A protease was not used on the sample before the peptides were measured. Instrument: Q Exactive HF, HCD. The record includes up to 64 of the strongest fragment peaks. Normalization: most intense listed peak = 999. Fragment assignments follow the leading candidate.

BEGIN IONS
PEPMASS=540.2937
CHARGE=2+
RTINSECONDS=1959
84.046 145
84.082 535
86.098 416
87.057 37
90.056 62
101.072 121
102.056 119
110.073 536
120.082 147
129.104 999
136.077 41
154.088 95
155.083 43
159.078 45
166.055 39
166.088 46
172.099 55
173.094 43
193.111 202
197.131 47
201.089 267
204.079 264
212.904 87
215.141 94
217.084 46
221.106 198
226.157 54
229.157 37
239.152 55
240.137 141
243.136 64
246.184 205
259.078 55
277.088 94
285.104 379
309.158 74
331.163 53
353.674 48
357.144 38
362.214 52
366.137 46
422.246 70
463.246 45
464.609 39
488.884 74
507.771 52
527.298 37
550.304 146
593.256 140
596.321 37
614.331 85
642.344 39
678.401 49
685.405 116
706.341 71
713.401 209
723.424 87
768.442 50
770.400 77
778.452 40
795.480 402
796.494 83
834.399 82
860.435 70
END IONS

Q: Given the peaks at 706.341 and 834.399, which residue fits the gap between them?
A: Gap: 128.058 | Match: glutamine (Q) | Residue mass: 128.059

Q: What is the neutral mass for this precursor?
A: In daltons, 1078.573, from (m/z − 1.00728) × 2.

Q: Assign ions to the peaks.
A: 110.073 [immonium H], 84.082 [immonium K-NH3], 86.098 [immonium L/I], 795.480 [y7], 285.104 [b2], 246.184 [y2], 221.106 [b2-CH4SO], 550.304 [int. PPNLQ], 84.046 [immonium Q-NH3], 593.256 [b5], 101.072 [immonium Q], 796.494 [y7 iso1], 834.399 [b7], 770.400 [b7-CH4SO], 309.158 [int. PPN], 706.341 [b6], 422.246 [int. PPNL], 678.401 [int. PPNLQK], 353.674 [b6^2], 463.246 [y8-NH3^2], 778.452 [y7-NH3], 642.344 [b6-CH4SO], 229.157 [y2-NH3], 87.057 [immonium N]

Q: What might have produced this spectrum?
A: HM[Oxidation]PPNLQKV
Assignment confidence: 0.99

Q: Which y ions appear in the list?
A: y2 and y7.

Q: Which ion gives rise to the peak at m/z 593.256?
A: The signal at m/z 593.256 is annotated b5: the first 5 residues (HMPPN), charge 1+.

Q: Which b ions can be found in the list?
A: b2, b5, b6 and b7.